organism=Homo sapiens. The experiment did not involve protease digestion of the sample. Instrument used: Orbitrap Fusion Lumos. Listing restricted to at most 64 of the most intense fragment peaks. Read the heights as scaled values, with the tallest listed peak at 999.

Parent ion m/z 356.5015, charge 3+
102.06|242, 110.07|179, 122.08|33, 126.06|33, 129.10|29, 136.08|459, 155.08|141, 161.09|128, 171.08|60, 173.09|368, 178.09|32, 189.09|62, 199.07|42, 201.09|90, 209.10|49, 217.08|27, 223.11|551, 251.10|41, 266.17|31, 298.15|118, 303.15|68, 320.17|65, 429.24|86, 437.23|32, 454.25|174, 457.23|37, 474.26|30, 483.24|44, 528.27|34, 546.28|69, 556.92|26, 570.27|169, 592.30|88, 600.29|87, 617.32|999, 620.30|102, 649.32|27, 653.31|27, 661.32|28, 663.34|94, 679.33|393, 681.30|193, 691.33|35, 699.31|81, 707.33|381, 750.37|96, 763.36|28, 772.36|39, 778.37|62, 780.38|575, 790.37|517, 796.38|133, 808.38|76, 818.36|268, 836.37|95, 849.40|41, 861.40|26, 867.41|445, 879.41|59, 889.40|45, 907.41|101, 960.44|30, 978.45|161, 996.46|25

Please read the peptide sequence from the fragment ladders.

Taking the precursor at m/z 356.5015 with its charge of 3+, we get a neutral mass of 1066.483 Da.

y ladder, starting at 19.018 for water plus a proton, read from the C-terminus:
y2 161.09: +142.07 = a mass that would fit A + A
y3 298.15: +137.06 = H
y4 454.25: +156.10 = R
y5 617.32: +163.07 = Y
y6 780.38: +163.06 = Y
y7 867.41: +87.03 = S
y8 996.46: +129.05 = E
Subtract the last y ion from the whole peptide (MH+): 71.03 = A

Series: b; read from: N-terminus; start: a proton (1.007):
b2 201.09: +200.08 = maybe A + E; order not shown
b ion 907.41: +706.32 = a gap, not read here
b ion 978.45: +71.04 = A
The gap from the last b ion to the whole peptide (MH+, less water) is 71.03, which corresponds to A

AESYYRHAA, calculated mass 1066.483 Da, is the peptide that was matched.

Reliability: 99%
Peak assignments: imm. E at 102.06 | imm. H at 110.07 | imm. Y at 136.08 | y2 at 161.09 | a2 at 173.09 | int. ES-28 at 189.09 | int. ES-18 at 199.07 | b2 at 201.09 | int. HA at 209.10 | int. ES at 217.08 | int. SY-28 at 223.11 | int. SY at 251.10 | y3 at 298.15 | int. YR at 320.17 | y4-17 at 437.23 | y4 at 454.25 | int. YRH at 457.23 | int. YYR at 483.24 | int. YRHA at 528.27 | int. SYYR at 570.27 | y5-17 at 600.29 | y5 at 617.32 | int. YYRH at 620.30 | y6-17 at 763.36 | y6 at 780.38 | y7-18 at 849.40 | y7 at 867.41 | b7-18 at 889.40 | b7 at 907.41 | b8-18 at 960.44 | b8 at 978.45 | y8 at 996.46